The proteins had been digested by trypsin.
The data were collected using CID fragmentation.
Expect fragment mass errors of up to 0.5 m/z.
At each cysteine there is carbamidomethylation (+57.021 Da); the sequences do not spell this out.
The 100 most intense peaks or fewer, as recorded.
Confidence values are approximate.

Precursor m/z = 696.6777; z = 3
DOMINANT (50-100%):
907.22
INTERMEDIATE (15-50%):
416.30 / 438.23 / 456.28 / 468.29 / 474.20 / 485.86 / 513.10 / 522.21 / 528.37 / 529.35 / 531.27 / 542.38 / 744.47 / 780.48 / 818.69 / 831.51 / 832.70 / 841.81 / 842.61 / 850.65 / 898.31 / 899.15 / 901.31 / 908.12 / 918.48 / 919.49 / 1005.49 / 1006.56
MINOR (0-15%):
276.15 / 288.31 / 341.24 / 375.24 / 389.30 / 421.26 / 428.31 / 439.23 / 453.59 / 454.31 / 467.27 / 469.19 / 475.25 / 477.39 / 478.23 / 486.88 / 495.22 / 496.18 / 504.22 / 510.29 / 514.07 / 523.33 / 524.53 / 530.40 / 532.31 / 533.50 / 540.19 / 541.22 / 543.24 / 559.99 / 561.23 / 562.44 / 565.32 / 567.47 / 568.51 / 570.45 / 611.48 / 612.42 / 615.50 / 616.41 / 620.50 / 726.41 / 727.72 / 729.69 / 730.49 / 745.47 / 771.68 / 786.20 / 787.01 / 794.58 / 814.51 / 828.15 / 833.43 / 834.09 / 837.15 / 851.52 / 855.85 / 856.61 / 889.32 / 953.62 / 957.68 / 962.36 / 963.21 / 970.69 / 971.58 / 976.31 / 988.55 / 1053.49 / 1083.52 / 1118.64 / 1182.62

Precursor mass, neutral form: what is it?
2087.011 Da, obtained as 3 × (m/z − 1.00728).

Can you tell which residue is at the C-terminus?
R (arginine).

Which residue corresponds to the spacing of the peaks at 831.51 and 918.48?
A residue mass of 87.03, that of serine (S), matches the observed gap of 86.97.

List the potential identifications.
* M[+15.9949]QIQNSHDLSSSNTLQLR	confident, 99%

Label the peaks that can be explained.
m/z 276.15: b2
m/z 288.31: y2
m/z 389.30: b3
m/z 416.30: y3
m/z 428.31: b7++
m/z 485.86: b8++
m/z 529.35: y4
m/z 530.40: y4 13C
m/z 542.38: b9++
m/z 559.99: y10++
m/z 726.41: y6-H2O
m/z 729.69: y13++ or b13++
m/z 744.47: y6
m/z 745.47: y6 13C
m/z 780.48: b14++
m/z 814.51: y7-NH3
m/z 831.51: y7
m/z 837.15: b15++
m/z 850.65: y15++
m/z 907.22: y16++
m/z 918.48: y8
m/z 919.49: y8 13C
m/z 957.68: b17++
m/z 988.55: y9-NH3
m/z 1005.49: y9
m/z 1006.56: y9 13C
m/z 1083.52: b9
m/z 1118.64: y10

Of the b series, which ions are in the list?
b2, b3, b7, b8, b9, b14, b15 and b17.

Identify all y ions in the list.
y2, y3, y4, y6, y7, y8, y9, y10, y15 and y16.

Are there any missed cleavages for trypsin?
None.